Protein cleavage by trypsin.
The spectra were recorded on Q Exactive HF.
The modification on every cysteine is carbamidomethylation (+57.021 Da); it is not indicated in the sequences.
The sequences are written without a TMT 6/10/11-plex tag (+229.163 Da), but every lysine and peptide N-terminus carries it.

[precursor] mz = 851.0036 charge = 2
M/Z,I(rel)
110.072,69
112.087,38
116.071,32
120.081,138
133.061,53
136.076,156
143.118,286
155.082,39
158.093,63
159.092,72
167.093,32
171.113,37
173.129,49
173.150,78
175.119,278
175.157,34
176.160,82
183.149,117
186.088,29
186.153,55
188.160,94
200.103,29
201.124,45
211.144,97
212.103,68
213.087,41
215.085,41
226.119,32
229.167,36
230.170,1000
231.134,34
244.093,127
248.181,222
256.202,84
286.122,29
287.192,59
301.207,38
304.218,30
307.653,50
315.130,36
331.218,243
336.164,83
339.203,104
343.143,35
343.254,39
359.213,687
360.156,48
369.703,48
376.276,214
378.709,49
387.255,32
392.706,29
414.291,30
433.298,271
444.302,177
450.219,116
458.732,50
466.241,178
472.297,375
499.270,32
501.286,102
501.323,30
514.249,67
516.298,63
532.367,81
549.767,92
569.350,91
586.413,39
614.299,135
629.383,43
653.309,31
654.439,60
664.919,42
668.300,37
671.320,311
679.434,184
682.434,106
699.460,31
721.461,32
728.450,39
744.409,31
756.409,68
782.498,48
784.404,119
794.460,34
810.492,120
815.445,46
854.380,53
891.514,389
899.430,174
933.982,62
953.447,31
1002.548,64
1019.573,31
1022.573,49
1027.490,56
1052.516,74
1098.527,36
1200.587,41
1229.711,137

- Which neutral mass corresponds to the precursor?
  Taking the proton mass 1.00728 off the m/z and then multiplying by 2 gives 1699.993 Da.

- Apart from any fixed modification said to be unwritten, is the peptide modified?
  No, none.

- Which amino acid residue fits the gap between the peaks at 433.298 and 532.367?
  Peak-to-peak difference 99.069; matches valine (V), residue mass 99.068.

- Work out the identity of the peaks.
  whole tag = 230.17, b1 = 359.21, y6 = 891.51, b2 = 472.30, y2 = 433.30, a1 = 331.22, y1 = 376.28, y4 = 679.43, a2 = 444.30, immonium F = 120.08, y9 = 1229.71, b5 = 810.49, b4 = 682.43, internal PIQ = 339.20, y7-H2O²⁺ = 501.29, b3 = 569.35, y3 = 532.37, y7-NH3 = 1002.55, a4 = 654.44, b7 = 1022.57, internal PDF = 360.16, a5 = 782.50, y5 = 794.46, y7 = 1019.57

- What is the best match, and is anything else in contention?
  ELPIQPDFVGK
Est. probability: 99%

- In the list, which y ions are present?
  y1, y2, y3, y4, y5, y6, y7 and y9.

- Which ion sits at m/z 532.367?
  For m/z 532.367, the assignment is y3: the last 3 residues (VGK), charge 1+.

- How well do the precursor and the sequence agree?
  The calculated m/z comes out at 851.0030, for an error of +0.7 ppm.